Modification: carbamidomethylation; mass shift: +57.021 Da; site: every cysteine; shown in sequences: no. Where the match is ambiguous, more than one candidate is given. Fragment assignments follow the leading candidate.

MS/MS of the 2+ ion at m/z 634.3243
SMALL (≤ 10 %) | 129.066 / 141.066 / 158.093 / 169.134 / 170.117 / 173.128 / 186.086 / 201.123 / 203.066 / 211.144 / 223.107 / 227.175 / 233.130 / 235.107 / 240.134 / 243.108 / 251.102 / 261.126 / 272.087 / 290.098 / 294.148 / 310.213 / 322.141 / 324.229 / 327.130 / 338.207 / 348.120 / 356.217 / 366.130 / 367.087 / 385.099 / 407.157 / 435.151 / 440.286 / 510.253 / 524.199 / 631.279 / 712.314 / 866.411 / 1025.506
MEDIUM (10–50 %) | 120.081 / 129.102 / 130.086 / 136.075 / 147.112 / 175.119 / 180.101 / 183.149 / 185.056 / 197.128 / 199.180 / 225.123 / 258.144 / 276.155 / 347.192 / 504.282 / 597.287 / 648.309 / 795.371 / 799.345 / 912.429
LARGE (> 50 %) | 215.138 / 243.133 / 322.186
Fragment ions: 129.102: y1-H2O | 130.086: y1-NH3 | 136.075: Imm-Y | 147.112: y1 | 173.128: LS-CO internal | 185.056: SD-H2O internal | 199.180: LL-CO internal | 201.123: LS internal | 203.066: SD internal | 215.138: a2 | 223.107: SY-CO internal | 225.123: b2-H2O | 227.175: LL internal | 235.107: YA internal | 243.133: b2 | 251.102: SY internal | 258.144: y2-H2O | 272.087: SDS-H2O internal | 276.155: y2 | 290.098: SDS internal | 322.141: SYA internal | 338.207: b3-H2O | 347.192: y3 | 348.120: DSY-H2O internal | 356.217: b3 | 366.130: DSY internal | 510.253: y4 | 597.287: y5 | 712.314: y6 | 799.345: y7 | 912.429: y8 | 1025.506: y9
Best hit: ELLLSDSYAEK - almost certain, 99%
PTMs: none; Formula: C56H90N12O21; Precursor mass error: -0.2 ppm; Matched intensity: 58%; Backbone bonds with an ion: 9 of 10; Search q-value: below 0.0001; Source protein: Negative modulator of initiation of replication (seqA, B4ESN7); Taxon: Proteus mirabilis; Observed mass: 1266.634 Da

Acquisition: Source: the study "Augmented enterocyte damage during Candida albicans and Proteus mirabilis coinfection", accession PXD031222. Species listed for the study: Candida albicans and Proteus mirabilis HI4320. The sample: strain: HI4320; medium: KBM cell culture medium; treatment: none (unconditioned medium); time: 5 h. The enzyme used for digestion was trypsin. Tandem mass spectra were obtained on Q Exactive HF.